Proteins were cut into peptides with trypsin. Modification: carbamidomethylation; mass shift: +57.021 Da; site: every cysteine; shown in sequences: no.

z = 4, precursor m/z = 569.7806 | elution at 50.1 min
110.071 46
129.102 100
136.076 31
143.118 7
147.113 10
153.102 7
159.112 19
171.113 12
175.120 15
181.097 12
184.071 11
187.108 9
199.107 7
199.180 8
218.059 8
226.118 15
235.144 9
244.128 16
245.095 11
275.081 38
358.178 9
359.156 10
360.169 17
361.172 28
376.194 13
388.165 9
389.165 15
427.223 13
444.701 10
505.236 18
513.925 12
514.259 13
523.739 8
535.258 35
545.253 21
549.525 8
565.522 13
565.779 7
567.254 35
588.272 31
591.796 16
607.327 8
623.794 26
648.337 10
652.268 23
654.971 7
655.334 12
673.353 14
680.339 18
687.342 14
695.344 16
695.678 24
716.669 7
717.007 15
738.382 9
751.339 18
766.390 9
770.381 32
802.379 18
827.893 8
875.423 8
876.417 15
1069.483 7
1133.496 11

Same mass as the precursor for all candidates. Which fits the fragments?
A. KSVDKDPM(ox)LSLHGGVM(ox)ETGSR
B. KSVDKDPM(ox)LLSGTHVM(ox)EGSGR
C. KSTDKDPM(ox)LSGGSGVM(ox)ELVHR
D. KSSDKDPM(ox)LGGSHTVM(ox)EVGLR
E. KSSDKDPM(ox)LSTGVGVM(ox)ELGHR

KSVDKDPM(ox)LLSGTHVM(ox)EGSGR, listed as B.

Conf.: 99%
Matched peaks:
- imm. H, 110.071
- y1, 175.120
- b2-NH3, 199.107
- y4-H2O, 358.178
- internal DKD, 359.156
- y4, 376.194
- y8²⁺, 444.701
- y5, 505.236
- y10²⁺, 523.739
- y15³⁺, 535.258
- prec-NH3⁴⁺, 565.522
- y11²⁺, 567.254
- y6-CH4SO, 588.272
- y12-CH4SO²⁺, 591.796
- y12²⁺, 623.794
- y13-CH4SO²⁺, 648.337
- y6, 652.268
- b6-H2O, 655.334
- b6, 673.353
- y13²⁺, 680.339
- y7-CH4SO, 687.342
- y20³⁺, 716.669
- y20³⁺ 13C, 717.007
- y7, 751.339
- y15-CH4SO²⁺, 770.381
- y15²⁺, 802.379
- y11, 1133.496